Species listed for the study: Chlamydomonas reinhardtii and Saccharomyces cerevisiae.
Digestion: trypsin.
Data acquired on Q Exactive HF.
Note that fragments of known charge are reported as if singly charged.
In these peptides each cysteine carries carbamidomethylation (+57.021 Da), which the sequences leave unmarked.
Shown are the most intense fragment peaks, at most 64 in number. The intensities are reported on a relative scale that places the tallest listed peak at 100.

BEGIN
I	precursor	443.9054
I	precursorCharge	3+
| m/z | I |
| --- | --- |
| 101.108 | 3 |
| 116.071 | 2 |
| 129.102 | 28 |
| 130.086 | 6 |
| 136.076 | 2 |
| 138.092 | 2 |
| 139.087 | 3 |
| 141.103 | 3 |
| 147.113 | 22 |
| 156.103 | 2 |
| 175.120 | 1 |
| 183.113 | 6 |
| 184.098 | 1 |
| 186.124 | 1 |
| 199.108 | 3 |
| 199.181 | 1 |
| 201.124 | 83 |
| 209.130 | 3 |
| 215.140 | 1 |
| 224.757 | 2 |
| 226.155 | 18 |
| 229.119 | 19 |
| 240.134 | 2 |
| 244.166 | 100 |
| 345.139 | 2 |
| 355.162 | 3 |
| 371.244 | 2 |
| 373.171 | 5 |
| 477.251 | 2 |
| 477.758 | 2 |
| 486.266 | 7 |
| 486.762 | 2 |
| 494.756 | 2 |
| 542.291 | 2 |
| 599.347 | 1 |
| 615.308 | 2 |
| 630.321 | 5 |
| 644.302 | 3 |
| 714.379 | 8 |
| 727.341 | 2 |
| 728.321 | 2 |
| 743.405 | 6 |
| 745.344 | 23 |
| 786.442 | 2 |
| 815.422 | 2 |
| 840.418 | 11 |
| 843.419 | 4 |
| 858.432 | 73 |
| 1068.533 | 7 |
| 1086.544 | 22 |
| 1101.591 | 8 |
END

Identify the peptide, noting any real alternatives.
1. DLLTRDEKDPK, 0.99

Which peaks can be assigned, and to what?
101.11 = K immonium; 129.10 = y1-H2O+; 130.09 = y1-NH3+; 147.11 = y1+; 201.12 = a2+; 215.14 = int(LT); 226.16 = y2-H2O+; 229.12 = b2+; 244.17 = y2+; 355.16 = int(DEK-H2O); 371.24 = int(LTR); 373.17 = int(DEK); 486.27 = b8++; 494.76 = y8++; 542.29 = y9-H2O++; 599.35 = b5+; 714.38 = b6+; 815.42 = a7+; 843.42 = b7+; 1068.53 = b9-H2O+; 1086.54 = b9+; 1101.59 = y9+